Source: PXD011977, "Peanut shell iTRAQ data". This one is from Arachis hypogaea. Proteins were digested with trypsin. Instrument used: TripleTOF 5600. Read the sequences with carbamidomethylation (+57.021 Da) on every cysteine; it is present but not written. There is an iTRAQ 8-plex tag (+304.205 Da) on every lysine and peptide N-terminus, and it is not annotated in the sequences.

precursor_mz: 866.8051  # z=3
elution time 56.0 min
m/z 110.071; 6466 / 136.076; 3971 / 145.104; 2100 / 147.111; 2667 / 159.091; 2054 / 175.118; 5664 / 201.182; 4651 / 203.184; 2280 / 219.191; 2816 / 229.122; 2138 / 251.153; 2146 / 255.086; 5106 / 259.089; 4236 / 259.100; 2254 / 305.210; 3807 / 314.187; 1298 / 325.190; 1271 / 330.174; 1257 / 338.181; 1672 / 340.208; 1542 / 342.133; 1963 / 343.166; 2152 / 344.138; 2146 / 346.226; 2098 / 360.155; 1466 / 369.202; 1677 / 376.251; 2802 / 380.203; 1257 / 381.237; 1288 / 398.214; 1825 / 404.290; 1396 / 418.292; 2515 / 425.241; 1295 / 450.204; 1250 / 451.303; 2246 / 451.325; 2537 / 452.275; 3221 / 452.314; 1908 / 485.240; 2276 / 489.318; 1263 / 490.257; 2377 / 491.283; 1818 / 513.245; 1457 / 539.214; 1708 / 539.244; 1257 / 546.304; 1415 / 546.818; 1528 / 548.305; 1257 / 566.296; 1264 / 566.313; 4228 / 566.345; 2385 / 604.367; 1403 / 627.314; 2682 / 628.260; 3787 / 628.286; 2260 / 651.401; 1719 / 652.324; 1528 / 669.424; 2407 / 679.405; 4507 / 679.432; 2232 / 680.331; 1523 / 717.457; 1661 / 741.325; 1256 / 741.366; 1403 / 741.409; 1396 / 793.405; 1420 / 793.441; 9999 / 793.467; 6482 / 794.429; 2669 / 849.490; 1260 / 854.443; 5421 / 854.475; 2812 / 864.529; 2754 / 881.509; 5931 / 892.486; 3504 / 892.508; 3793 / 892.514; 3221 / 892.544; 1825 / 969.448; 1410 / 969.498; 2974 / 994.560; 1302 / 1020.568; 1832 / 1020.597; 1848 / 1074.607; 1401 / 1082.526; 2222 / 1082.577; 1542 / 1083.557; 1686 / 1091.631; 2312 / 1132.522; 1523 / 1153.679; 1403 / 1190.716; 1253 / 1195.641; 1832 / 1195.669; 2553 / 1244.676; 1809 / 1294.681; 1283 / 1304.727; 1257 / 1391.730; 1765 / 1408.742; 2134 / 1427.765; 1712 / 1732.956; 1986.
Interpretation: FNLNVQAVNVLLDNIHSIDR [99%]
Chemical formula: C108[13C]7H188N33[15N]O34
Theoretical neutral mass: 2597.4232 Da
Matched intensity: 31%
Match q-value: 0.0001
Protein match: Clathrin heavy chain (Ahy_B10g103140, A0A444X3L0)
Location: 1091-1110
Protein's organism: Arachis hypogaea
Order not shown by the fragments: N14-I15, S17-D19
Annotation: 793.441 [b4], 110.071 [immonium H], 175.118 [y1], 854.443 [y7], 679.405 [b3], 566.313 [b2], 305.210 [cleaved tag], 452.275 [b1], 892.514 [b5], 627.314 [y5], 490.257 [y4], 1091.631 [b7], 485.240 [y8++], 1408.742 [y12], 1020.568 [b6], 1195.641 [y10], 1391.730 [y12-NH3], 651.401 [a3], 338.181 [internal IHS], 1082.577 [y9], 1074.607 [b7-NH3], 1294.681 [y11], 548.305 [b2-H2O], 1304.727 [b9]